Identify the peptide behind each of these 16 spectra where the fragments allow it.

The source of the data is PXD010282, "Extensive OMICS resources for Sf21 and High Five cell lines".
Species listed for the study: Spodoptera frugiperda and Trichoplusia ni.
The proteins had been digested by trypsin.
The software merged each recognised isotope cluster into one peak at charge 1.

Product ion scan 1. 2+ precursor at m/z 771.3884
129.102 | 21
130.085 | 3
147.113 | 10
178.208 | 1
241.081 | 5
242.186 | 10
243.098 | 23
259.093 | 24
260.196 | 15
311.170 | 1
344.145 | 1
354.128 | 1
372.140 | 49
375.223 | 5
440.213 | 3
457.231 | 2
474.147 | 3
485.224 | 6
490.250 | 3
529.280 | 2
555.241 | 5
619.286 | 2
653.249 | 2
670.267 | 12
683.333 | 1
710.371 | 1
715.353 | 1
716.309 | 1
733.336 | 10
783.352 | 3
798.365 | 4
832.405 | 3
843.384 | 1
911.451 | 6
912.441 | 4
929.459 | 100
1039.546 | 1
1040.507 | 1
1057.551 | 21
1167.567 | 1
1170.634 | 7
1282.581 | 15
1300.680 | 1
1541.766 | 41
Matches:
1) [Acetyl]-AEELKPVNEDDLK (confident)
Chemical formula: C66H108N16O26; Calculated mass: 1540.7621 Da; Bonds covered: 10 of 12; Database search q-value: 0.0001; Protein: CRAL-TRIO domain-containing protein C3H8.02 (LOC113508416, A0A7E5X3M3); Position in protein: 2-14; Residues the ladder does not order: A1-E2, N8-E9
Assigned peaks:
m/z 929.459: y8
m/z 372.140: b3
m/z 1541.766: parent
m/z 259.093: internal EE
m/z 243.098: b2
m/z 129.102: y1-18
m/z 1057.551: y9
m/z 260.196: y2
m/z 1282.581: b11
m/z 670.267: internal PVNEDD
m/z 733.336: y6
m/z 242.186: y2-18
m/z 147.113: y1
m/z 1170.634: y10
m/z 485.224: b4
m/z 911.451: y8-18
m/z 555.241: internal PVNED
m/z 241.081: internal EE-18
m/z 375.223: y3
m/z 130.085: y1-17
m/z 440.213: internal PVNE
m/z 832.405: y7
m/z 490.250: y4
m/z 474.147: internal NEDD
m/z 529.280: y9(2+)
m/z 457.231: a4
m/z 311.170: internal PVN
m/z 344.145: a3
m/z 1039.546: y9-18
m/z 716.309: y6-17
m/z 710.371: b6
m/z 354.128: b3-18

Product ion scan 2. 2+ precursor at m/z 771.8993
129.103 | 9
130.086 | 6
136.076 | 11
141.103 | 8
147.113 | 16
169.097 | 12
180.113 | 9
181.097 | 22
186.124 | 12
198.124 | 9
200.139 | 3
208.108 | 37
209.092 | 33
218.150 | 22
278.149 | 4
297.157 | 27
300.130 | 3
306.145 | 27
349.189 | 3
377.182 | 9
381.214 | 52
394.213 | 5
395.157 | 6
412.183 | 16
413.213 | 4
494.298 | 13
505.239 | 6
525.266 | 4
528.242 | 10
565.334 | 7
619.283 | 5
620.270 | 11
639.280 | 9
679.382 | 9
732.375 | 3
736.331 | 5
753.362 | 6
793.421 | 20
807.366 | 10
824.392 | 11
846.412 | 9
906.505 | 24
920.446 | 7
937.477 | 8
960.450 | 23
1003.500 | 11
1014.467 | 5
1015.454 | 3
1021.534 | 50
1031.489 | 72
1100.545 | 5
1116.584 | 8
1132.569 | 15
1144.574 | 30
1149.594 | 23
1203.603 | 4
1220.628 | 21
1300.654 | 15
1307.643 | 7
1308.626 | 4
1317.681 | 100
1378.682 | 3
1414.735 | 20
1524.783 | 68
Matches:
1) QPPAQDLNNAIYAK (confident)
Chemical formula: C68H107N19O22; Calculated mass: 1541.7838 Da; Bonds covered: 13 of 13; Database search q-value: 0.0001; Protein: Protein lingerer-like (LOC113503108, A0A7E5WKS7); Position in protein: 845-858; Residues the ladder does not order: none
Assigned peaks:
m/z 1317.681: y12
m/z 1031.489: b10-18
m/z 381.214: y3
m/z 1021.534: y9
m/z 208.108: b2-18
m/z 209.092: b2-17
m/z 1144.574: b11-18
m/z 297.157: internal PAQ
m/z 306.145: b3-17
m/z 906.505: y8
m/z 960.450: b9-18
m/z 1149.594: y10
m/z 218.150: y2
m/z 1220.628: y11
m/z 1414.735: y13
m/z 793.421: y7
m/z 147.113: y1
m/z 412.183: internal PAQD
m/z 1132.569: y10-17
m/z 1300.654: y12-17
m/z 494.298: y4
m/z 169.097: internal PA
m/z 136.076: imm Y
m/z 620.270: b6-17
m/z 846.412: b8-18
m/z 679.382: y6
m/z 129.103: y1-18
m/z 377.182: b4-17
m/z 198.124: a2
m/z 141.103: internal PA-28
m/z 565.334: y5
m/z 1307.643: b12-18
m/z 505.239: b5-17
m/z 130.086: y1-17
m/z 619.283: b6-18
m/z 394.213: b4
m/z 1308.626: b12-17
m/z 413.213: internal LNNA
m/z 525.266: internal PAQDL
m/z 1203.603: y11-17
m/z 300.130: internal NNA
m/z 1378.682: b13-18
m/z 200.139: y2-18
m/z 732.375: b7-18

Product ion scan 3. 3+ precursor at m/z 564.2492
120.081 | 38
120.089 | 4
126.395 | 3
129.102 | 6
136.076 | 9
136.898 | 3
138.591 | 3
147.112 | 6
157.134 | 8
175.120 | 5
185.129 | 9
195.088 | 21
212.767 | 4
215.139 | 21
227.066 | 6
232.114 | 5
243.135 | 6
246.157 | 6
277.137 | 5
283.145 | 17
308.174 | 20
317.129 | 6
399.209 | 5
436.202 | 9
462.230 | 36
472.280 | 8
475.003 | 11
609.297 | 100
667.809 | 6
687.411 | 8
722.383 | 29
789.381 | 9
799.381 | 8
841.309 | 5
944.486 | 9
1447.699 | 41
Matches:
1) FYDGDQDQLFSEAR (probable)
Chemical formula: C74H103N19O27; Calculated mass: 1689.7271 Da; Bonds covered: 6 of 13; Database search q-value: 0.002; Residues the ladder does not order: F1-D7, S11-E12
Assigned peaks:
m/z 609.297: y5
m/z 120.081: imm F
m/z 462.230: y4
m/z 722.383: y6
m/z 283.145: a2
m/z 136.076: imm Y
m/z 246.157: y2
m/z 175.120: y1
m/z 841.309: b7

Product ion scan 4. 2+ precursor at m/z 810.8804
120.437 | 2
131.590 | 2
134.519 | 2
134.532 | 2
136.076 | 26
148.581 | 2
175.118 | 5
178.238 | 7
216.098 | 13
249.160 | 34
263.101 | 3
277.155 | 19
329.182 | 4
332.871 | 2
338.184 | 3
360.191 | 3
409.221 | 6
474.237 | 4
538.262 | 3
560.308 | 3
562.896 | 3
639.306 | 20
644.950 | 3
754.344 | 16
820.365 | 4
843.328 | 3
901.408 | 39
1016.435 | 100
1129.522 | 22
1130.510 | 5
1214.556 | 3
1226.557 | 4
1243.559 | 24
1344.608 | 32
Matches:
1) LYTNIDFDTEAYR (confident)
Chemical formula: C73H105N17O25; Calculated mass: 1619.7468 Da; Bonds covered: 11 of 12; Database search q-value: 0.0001; Protein: Cytosolic non-specific dipeptidase (LOC113492664, A0A7E5VCN0); Position in protein: 279-291; Residues the ladder does not order: L1-Y2
Assigned peaks:
m/z 1016.435: y8
m/z 901.408: y7
m/z 249.160: a2
m/z 1344.608: y11
m/z 136.076: imm Y
m/z 1243.559: y10
m/z 1129.522: y9
m/z 639.306: y5
m/z 277.155: b2
m/z 754.344: y6
m/z 216.098: internal TN
m/z 409.221: y3
m/z 175.118: y1
m/z 329.182: internal TNI
m/z 474.237: b4-18
m/z 360.191: b3-18
m/z 538.262: y4
m/z 338.184: y2
m/z 263.101: internal DF

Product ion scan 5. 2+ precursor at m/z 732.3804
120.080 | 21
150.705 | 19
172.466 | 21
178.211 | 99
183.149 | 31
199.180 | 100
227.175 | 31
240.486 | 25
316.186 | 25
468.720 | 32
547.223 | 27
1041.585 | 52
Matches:
1) LITSFNPFNNPLS (possible)
Assigned peaks:
m/z 199.180: a2
m/z 227.175: b2
m/z 316.186: y3
m/z 120.080: imm F

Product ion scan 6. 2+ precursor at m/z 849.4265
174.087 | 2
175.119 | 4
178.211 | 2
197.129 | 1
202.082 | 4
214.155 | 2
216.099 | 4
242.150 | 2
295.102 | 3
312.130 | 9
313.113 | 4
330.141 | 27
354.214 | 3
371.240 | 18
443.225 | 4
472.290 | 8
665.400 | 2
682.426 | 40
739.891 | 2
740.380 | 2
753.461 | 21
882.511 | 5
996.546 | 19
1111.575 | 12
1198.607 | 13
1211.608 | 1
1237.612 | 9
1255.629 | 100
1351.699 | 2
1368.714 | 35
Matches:
1) NSQIGSDNEAPITPVR (confident)
Chemical formula: C70H116N22O27; Calculated mass: 1696.8380 Da; Bonds covered: 12 of 15; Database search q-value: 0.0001; Residues the ladder does not order: N1-S2, P11-I12, P14-V15
Assigned peaks:
m/z 1255.629: y12
m/z 682.426: y6
m/z 1368.714: y13
m/z 330.141: b3
m/z 753.461: y7
m/z 996.546: y9
m/z 371.240: y3
m/z 1198.607: y11
m/z 1111.575: y10
m/z 1237.612: y12-18
m/z 312.130: b3-18
m/z 472.290: y4
m/z 882.511: y8
m/z 313.113: b3-17
m/z 443.225: b4
m/z 202.082: b2
m/z 175.119: y1
m/z 216.099: internal SQ
m/z 354.214: y3-17
m/z 214.155: internal QI-28
m/z 740.380: y14-17(2+)
m/z 242.150: internal QI
m/z 174.087: a2
m/z 739.891: y14-18(2+)
m/z 665.400: y6-17
m/z 197.129: internal PV

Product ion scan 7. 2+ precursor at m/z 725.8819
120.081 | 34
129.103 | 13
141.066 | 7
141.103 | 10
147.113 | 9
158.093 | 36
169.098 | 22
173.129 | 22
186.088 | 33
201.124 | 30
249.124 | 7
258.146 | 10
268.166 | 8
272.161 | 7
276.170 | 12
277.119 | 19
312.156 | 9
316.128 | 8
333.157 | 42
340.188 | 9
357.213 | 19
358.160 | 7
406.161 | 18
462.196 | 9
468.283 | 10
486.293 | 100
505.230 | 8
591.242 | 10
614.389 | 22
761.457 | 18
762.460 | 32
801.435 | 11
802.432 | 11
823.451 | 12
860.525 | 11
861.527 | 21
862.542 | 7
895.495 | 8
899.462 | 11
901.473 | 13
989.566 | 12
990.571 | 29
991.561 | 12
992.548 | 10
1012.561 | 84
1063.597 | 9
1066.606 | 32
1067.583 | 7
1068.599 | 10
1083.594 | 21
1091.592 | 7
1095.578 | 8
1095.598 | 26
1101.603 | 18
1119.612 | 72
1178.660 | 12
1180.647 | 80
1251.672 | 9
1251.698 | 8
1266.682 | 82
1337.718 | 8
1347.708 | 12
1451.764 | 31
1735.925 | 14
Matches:
1) NAFEEVFKPLEK (confident)
Chemical formula: C68H103N15O20; Calculated mass: 1449.7504 Da; Bonds covered: 8 of 11; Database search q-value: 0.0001; Protein: oligopeptidase A (LOC113498031, A0A7E5VZF6); Position in protein: 87-98; Residues the ladder does not order: N1-A2, P9-E11
Assigned peaks:
m/z 486.293: y4
m/z 333.157: b3
m/z 158.093: a2
m/z 120.081: imm F
m/z 186.088: b2
m/z 614.389: y5
m/z 406.161: internal FEE
m/z 761.457: y6
m/z 129.103: y1-18
m/z 989.566: y8
m/z 860.525: y7
m/z 591.242: b5
m/z 468.283: y4-18
m/z 258.146: y2-18
m/z 147.113: y1
m/z 462.196: b4
m/z 340.188: internal PLE
m/z 505.230: internal FEEV
m/z 316.128: b3-17
m/z 358.160: internal EEV

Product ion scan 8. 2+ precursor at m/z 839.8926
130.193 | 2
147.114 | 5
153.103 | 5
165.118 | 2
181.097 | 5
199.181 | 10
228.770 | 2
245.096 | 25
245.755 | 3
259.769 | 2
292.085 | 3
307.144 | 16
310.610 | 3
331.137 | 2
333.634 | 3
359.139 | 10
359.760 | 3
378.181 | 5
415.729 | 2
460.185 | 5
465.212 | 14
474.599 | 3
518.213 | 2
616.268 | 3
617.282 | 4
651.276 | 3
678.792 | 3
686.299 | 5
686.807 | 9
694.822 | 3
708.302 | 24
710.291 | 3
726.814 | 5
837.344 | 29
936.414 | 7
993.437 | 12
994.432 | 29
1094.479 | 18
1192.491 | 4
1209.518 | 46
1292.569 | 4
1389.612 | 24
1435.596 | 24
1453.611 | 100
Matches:
1) LLPM[Oxidation]NTGVEGGESAC[Carbamidomethyl]K (confident)
Chemical formula: C68H115N19O26S2; Calculated mass: 1677.7702 Da; Bonds covered: 11 of 15; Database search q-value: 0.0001; Residues the ladder does not order: P3-N5, G11-E12
Assigned peaks:
m/z 837.344: y8
m/z 1435.596: y14-17
m/z 708.302: y7
m/z 1094.479: y11
m/z 307.144: y2
m/z 465.212: y4
m/z 993.437: y10
m/z 359.139: internal PM[Oxidation]N
m/z 199.181: a2
m/z 936.414: y9
m/z 726.814: y14(2+)
m/z 378.181: y3
m/z 460.185: internal PM[Oxidation]NT
m/z 147.114: y1
m/z 651.276: y6

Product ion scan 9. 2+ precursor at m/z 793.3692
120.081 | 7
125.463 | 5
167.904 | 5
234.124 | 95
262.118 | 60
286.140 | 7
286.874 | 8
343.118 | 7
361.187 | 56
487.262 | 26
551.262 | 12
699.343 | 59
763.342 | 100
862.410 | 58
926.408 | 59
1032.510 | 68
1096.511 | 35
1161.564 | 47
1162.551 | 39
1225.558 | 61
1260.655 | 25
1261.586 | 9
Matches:
1) NFVEGLYPDTM[Oxidation]QR (confident)
Chemical formula: C69H104N18O23S; Calculated mass: 1584.7242 Da; Bonds covered: 6 of 12; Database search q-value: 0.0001; Protein: Tubulin--tyrosine ligase-like protein 12 (LOC113504841, A0A7E5WS43); Position in protein: 204-216; Residues the ladder does not order: N1-F2, G5-L6, P8-D9, T10-R13
Assigned peaks:
m/z 763.342: y6
m/z 234.124: a2
m/z 1032.510: y9-64
m/z 1225.558: y10
m/z 262.118: b2
m/z 926.408: y7
m/z 699.343: y6-64
m/z 862.410: y7-64
m/z 361.187: b3
m/z 1096.511: y9
m/z 487.262: y4-64
m/z 551.262: y4
m/z 286.140: internal VEG
m/z 120.081: imm F

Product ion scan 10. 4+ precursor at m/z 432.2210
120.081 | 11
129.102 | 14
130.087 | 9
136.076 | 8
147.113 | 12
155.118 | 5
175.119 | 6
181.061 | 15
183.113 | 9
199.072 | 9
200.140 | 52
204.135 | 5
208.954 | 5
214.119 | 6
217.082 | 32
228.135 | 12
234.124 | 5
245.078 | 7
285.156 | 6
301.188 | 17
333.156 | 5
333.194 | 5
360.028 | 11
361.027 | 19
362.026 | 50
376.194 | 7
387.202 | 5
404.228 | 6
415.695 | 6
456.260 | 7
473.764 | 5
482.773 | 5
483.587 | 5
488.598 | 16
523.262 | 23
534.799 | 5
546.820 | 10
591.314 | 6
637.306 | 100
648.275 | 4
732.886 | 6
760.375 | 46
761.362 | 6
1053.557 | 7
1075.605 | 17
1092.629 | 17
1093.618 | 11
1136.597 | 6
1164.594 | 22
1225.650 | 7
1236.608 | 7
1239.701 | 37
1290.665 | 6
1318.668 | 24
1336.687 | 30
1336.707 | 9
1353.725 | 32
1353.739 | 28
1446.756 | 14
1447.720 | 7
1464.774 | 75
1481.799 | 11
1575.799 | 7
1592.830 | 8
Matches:
1) DEQNFPRPVRGEPGK (confident)
Chemical formula: C74H116N24O24; Calculated mass: 1724.8594 Da; Bonds covered: 7 of 14; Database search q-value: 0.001; Protein: ATP synthase subunit b (LOC113502221, A0A7E5WGH6); Position in protein: 32-46; Residues the ladder does not order: D1-E2, P6-E12
Assigned peaks:
m/z 1464.774: y13-17
m/z 1239.701: y11
m/z 217.082: a2
m/z 1353.739: y12
m/z 1092.629: y10
m/z 1075.605: y10-17
m/z 301.188: y3
m/z 129.102: y1-18
m/z 147.113: y1
m/z 120.081: imm F
m/z 1481.799: y13
m/z 546.820: y10(2+)
m/z 1336.707: y12-17
m/z 130.087: y1-17
m/z 1592.830: y14-18
m/z 245.078: b2
m/z 732.886: y13-17(2+)
m/z 204.135: y2

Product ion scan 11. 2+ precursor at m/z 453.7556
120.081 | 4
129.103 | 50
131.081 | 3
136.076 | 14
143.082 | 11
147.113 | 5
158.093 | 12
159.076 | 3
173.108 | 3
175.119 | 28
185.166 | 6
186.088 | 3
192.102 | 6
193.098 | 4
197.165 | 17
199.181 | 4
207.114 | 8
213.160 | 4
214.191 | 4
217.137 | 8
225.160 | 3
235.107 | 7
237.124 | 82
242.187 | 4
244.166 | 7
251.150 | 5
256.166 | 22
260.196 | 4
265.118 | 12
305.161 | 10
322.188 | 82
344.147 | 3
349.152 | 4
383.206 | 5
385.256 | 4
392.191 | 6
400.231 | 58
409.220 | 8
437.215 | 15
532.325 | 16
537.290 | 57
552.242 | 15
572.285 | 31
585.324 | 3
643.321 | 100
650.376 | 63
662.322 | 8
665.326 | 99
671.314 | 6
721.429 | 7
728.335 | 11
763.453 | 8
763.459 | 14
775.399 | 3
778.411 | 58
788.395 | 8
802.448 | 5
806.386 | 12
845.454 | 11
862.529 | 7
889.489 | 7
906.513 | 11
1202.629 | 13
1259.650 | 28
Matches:
1) KILDDFR (confident)
Chemical formula: C41H67N11O12; Calculated mass: 905.4971 Da; Bonds covered: 6 of 6; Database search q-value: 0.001; Residues the ladder does not order: none
Assigned peaks:
m/z 665.326: y5
m/z 322.188: y2
m/z 778.411: y6
m/z 175.119: y1
m/z 552.242: y4
m/z 437.215: y3
m/z 158.093: y1-17
m/z 305.161: y2-17
m/z 242.187: b2
m/z 214.191: a2
m/z 120.081: imm F
m/z 344.147: internal LDD
m/z 225.160: b2-17
m/z 585.324: b5

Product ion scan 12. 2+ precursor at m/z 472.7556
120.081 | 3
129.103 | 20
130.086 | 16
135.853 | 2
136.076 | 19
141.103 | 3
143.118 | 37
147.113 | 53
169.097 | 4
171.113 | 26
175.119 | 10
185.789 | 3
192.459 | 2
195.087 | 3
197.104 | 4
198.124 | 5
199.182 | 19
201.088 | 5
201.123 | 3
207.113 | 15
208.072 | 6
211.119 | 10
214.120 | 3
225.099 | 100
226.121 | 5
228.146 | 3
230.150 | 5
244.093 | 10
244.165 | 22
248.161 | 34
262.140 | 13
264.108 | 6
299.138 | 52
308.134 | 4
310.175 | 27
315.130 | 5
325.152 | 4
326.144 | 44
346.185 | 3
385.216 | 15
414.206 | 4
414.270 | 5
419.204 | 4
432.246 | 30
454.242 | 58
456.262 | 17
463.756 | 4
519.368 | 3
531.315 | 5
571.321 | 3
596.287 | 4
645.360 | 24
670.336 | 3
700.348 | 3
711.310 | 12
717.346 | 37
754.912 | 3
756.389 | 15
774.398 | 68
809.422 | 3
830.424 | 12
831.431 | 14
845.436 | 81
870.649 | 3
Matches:
1) VAENVGIDK (confident)
Chemical formula: C40H69N11O15; Calculated mass: 943.4975 Da; Bonds covered: 7 of 8; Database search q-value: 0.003; Residues the ladder does not order: G6-I7
Assigned peaks:
m/z 845.436: y8
m/z 774.398: y7
m/z 147.113: y1
m/z 143.118: a2
m/z 432.246: y4
m/z 171.113: b2
m/z 645.360: y6
m/z 129.103: y1-18
m/z 130.086: y1-17
m/z 756.389: y7-18
m/z 262.140: y2
m/z 315.130: internal AEN
m/z 531.315: y5
m/z 463.756: parent-18(2+)

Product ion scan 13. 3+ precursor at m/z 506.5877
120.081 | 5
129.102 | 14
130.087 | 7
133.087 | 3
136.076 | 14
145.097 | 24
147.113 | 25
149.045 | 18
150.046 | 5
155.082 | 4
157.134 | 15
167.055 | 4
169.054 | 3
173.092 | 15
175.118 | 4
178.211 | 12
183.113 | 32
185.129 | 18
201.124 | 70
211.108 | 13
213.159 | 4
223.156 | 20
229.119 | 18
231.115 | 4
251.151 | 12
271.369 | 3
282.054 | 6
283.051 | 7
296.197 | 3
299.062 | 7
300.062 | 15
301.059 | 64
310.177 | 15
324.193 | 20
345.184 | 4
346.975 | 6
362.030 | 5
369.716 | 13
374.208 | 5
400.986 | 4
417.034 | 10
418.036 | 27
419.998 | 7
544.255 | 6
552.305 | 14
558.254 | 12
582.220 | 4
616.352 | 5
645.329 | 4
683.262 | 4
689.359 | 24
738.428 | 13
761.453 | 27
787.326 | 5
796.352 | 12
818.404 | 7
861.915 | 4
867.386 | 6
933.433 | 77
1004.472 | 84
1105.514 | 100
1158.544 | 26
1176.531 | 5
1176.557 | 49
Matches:
1) EVLATADEHELYK (confident)
Chemical formula: C67H104N16O24; Calculated mass: 1516.7409 Da; Bonds covered: 10 of 12; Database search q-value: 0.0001; Protein: Probable methyltransferase-like protein 15 homolog (LOC113492471, A0A7E5VBQ0); Position in protein: 255-267; Residues the ladder does not order: E1-V2, E10-L11
Assigned peaks:
m/z 1105.514: y9
m/z 1004.472: y8
m/z 933.433: y7
m/z 201.124: a2
m/z 1176.557: y10
m/z 1158.544: y10-18
m/z 147.113: y1
m/z 145.097: internal AT-28
m/z 689.359: y5
m/z 324.193: b3-18
m/z 229.119: b2
m/z 185.129: internal LA
m/z 173.092: internal AT
m/z 157.134: internal LA-28
m/z 310.177: y2
m/z 552.305: y4
m/z 136.076: imm Y
m/z 129.102: y1-18
m/z 211.108: b2-18
m/z 818.404: y6
m/z 130.087: y1-17
m/z 544.255: y9-18(2+)
m/z 645.329: y11(2+)
m/z 155.082: internal AT-18
m/z 345.184: y5(2+)
m/z 213.159: internal VL

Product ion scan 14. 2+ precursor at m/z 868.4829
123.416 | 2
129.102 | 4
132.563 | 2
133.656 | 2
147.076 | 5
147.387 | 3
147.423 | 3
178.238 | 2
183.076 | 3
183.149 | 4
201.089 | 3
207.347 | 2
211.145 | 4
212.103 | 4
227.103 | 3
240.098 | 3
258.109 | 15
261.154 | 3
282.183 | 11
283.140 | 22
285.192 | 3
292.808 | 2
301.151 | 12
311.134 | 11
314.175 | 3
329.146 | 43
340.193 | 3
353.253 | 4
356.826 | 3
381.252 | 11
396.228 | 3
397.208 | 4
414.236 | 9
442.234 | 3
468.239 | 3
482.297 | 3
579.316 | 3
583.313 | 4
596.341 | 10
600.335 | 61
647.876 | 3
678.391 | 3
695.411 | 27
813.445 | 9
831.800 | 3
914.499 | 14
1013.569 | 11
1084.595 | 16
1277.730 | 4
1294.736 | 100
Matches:
1) EAGAIPLAVTNVPEINK (confident)
Chemical formula: C77H130N20O25; Calculated mass: 1734.9516 Da; Bonds covered: 10 of 16; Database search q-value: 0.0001; Protein: Fatty-acid amide hydrolase 2 isoform X1 (LOC113503701, A0A7E5WLE5); Position in protein: 185-201; Residues the ladder does not order: E1-A2, P6-L7, N11-V12, P13-I15, N16-K17
Assigned peaks:
m/z 1294.736: y12
m/z 600.335: y5
m/z 329.146: b4
m/z 695.411: y13-18(2+)
m/z 1084.595: y10
m/z 258.109: b3
m/z 914.499: y8
m/z 301.151: a4
m/z 311.134: b4-18
m/z 282.183: internal AIP
m/z 1013.569: y9
m/z 381.252: internal PLAV
m/z 596.341: internal PLAVTN
m/z 813.445: y7
m/z 414.236: a5
m/z 183.149: internal IP-28
m/z 211.145: internal IP
m/z 583.313: y5-17
m/z 129.102: y1-18
m/z 1277.730: y12-17
m/z 647.876: y12(2+)
m/z 442.234: b5
m/z 240.098: b3-18
m/z 183.076: b2-18
m/z 261.154: y2
m/z 227.103: internal PE
m/z 201.089: b2
m/z 482.297: internal PLAVT

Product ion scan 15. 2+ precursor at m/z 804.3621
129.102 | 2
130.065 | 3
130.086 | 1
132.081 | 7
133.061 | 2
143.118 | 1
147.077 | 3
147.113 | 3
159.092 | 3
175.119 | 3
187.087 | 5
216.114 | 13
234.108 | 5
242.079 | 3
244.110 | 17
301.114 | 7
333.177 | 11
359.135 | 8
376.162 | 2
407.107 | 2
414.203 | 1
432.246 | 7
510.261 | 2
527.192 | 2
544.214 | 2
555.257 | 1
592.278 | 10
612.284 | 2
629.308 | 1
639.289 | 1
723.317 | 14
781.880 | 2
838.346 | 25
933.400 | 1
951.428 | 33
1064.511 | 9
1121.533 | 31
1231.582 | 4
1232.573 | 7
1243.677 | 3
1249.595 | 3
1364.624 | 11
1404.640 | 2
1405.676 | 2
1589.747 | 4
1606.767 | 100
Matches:
1) GWDQGLLDMC[Carbamidomethyl]VGEK (confident)
Chemical formula: C68H106N18O23S2; Calculated mass: 1606.7120 Da; Bonds covered: 11 of 13; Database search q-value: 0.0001; Residues the ladder does not order: G1-W2, G12-E13
Assigned peaks:
m/z 951.428: y8
m/z 1121.533: y10
m/z 838.346: y7
m/z 244.110: b2
m/z 723.317: y6
m/z 216.114: a2
m/z 333.177: y3
m/z 1364.624: y12
m/z 592.278: y5
m/z 1064.511: y9
m/z 359.135: b3
m/z 432.246: y4
m/z 301.114: internal DQG
m/z 1232.573: y11-17
m/z 1231.582: y11-18
m/z 1249.595: y11
m/z 147.113: y1
m/z 159.092: imm W
m/z 407.107: internal DMC[Carbamidomethyl]
m/z 544.214: b5
m/z 129.102: y1-18
m/z 527.192: b5-17
m/z 130.086: y1-17
m/z 639.289: b6-18

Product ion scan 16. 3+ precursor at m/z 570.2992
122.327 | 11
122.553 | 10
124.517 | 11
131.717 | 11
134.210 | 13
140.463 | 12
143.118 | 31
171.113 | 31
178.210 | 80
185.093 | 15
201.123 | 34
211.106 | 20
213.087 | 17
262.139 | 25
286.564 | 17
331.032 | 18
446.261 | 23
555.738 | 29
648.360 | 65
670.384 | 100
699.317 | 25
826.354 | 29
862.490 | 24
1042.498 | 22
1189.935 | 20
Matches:
1) AVLPDYGMTITTALDK (probable)
Chemical formula: C76H125N17O25S; Calculated mass: 1707.8753 Da; Bonds covered: 5 of 15; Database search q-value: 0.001; Protein: Maternal protein tudor-like isoform X1 (LOC113498000, A0A7E5VZE7); Position in protein: 1331-1346; Residues the ladder does not order: A1-V2, L3-M8, T9-I10, A13-L14, D15-K16
Assigned peaks:
m/z 648.360: y6
m/z 171.113: b2
m/z 143.118: a2
m/z 262.139: y2
m/z 862.490: y8
m/z 446.261: y4